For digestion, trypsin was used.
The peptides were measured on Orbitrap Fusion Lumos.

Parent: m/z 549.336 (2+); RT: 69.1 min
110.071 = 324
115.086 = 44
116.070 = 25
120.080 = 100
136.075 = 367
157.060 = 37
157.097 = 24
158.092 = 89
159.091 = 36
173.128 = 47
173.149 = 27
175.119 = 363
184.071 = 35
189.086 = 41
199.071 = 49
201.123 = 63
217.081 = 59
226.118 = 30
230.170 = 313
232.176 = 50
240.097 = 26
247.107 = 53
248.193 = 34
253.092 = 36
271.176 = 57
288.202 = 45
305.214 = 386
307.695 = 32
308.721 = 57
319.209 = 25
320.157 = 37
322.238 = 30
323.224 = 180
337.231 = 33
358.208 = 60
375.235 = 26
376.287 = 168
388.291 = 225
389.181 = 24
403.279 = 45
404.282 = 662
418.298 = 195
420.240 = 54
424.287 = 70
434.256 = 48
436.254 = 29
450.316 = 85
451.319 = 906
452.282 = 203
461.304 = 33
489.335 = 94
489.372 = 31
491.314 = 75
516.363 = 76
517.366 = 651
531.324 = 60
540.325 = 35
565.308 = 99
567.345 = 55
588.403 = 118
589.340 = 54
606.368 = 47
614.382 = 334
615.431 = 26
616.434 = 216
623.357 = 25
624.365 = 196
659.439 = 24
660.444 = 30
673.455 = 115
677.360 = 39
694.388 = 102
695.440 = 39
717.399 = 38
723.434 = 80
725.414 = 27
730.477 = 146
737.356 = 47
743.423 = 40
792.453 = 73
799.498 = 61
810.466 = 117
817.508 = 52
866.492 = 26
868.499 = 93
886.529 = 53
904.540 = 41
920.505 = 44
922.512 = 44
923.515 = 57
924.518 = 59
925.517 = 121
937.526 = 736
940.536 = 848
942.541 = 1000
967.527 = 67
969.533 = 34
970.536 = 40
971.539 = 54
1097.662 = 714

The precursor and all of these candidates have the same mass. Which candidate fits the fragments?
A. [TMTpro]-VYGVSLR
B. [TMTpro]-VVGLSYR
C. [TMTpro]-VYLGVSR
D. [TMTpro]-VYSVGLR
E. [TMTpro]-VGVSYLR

[TMTpro]-VYGVSLR, listed as A. How many b and y ions does each candidate match? 10 for A, 4 for B, 5 for C, 7 for D and 6 for E.

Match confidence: almost certain
Fragment assignments: 136.075 [imm. Y], 158.092 [y1-NH3], 175.119 [y1], 271.176 [y2-NH3], 288.202 [y2], 305.214 [whole tag], 358.208 [y3-NH3], 375.235 [y3], 376.287 [a1], 404.282 [b1], 531.324 [y5], 540.325 [precursor-H2O(2+)], 567.345 [b2], 624.365 [b3], 677.360 [y6-NH3], 694.388 [y6], 695.440 [a4], 723.434 [b4], 792.453 [b5-H2O], 810.466 [b5], 1097.662 [precursor]